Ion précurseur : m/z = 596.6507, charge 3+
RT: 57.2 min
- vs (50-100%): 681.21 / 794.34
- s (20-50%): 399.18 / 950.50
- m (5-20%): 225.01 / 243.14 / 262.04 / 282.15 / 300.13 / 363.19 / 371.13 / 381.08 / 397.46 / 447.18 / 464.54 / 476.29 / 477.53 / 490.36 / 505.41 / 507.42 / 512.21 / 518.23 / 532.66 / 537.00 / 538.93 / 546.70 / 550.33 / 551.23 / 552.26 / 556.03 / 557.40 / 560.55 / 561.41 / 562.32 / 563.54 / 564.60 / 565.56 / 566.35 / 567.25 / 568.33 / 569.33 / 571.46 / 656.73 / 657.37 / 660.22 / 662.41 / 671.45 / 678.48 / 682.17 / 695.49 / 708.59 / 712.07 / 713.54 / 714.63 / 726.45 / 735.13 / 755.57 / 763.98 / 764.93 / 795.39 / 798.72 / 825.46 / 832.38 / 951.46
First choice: LEVSPEAVESSALLTSR
Confidence in the match: fairly high, 90%
Error: -0.6 ppm
Share of listed intensity explained: 19%
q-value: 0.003
Organism: Trypanosoma cruzi
Order not fixed by the main ion series: L1-E2, V3-A7, E9-L13, S16-R17
Fragment matches: 225.01 b2-H2O | 243.14 b2 | 262.04 y2 | 363.19 y3 | 476.29 y4 | 512.21 b10-H2O++ | 556.03 b11-H2O++ | 571.46 y5-H2O | 671.45 y13-H2O++ | 713.54 b14++ | 726.45 b7 | 763.98 b15++ | 825.46 b8

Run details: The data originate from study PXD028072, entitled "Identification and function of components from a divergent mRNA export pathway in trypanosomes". The sample under study is from Trypanosoma cruzi Dm28c. Experimental condition: strain: Dm28c; treatment: pull-down bait TcSub2. The sample was digested using trypsin. The mass spectrometer used for acquisition was LTQ Orbitrap XL ETD. Fragment masses are of low resolution, good to about 0.5 m/z.